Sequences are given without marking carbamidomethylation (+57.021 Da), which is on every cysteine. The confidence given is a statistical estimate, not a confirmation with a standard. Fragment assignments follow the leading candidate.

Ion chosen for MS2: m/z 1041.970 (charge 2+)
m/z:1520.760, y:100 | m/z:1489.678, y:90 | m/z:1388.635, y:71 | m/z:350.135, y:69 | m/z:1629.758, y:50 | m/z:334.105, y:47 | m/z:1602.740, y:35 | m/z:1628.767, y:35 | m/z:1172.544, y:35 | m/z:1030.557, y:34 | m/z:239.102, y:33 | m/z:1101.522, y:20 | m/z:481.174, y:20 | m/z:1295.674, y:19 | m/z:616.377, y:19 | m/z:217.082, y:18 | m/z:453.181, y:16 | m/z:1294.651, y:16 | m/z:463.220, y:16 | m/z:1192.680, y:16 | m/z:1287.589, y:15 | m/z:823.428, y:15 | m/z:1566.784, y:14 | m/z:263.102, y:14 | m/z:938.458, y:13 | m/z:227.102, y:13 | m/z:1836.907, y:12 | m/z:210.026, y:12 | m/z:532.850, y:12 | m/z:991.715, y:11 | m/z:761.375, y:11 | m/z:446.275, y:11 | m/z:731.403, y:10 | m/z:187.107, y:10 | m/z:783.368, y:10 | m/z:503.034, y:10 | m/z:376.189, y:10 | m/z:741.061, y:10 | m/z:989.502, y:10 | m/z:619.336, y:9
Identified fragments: 239.102 = y2 +GY, 823.428 = y7, 938.458 = y8 +D, 1101.522 = y9 +Y, 1172.544 = y10 +A, 1287.589 = y11 +D, 1388.635 = y12 +T, 1489.678 = y13 +T, 1602.740 = y14 +L, 334.105 = b3 +MSD, 481.174 = b4 +F, 1628.767 = b14, 350.135 = y3-H2O, 453.181 = a4, 187.107 = internal VS, 217.082 = internal TD, 263.102 = internal DF, 376.189 = internal DFL, 463.220 = internal SDFL, 1629.758 = b14 13C
Peptide: MSDFLTTDAYDRLVSEGY
Estimated confidence: 99%
Mods: none | Monoisotopic mass: 2081.9252 Da | Matched intensity: 64% | Backbone bonds with an ion: 11 of 17 | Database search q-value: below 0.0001 | Protein match: Bifunctional glyoxylate cycle protein (icl-1, Q10663) | Position in protein: 951-968 | Taxon: Caenorhabditis elegans | Order not shown by the fragments: M1-D3, R12-V14, S15-E16, G17-Y18

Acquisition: Sample origin: Caenorhabditis elegans. Sample conditions: material: whole worms; extract: tryptic digest of worm lysate. Protein cleavage by trypsin. Spectra were acquired on Q Exactive.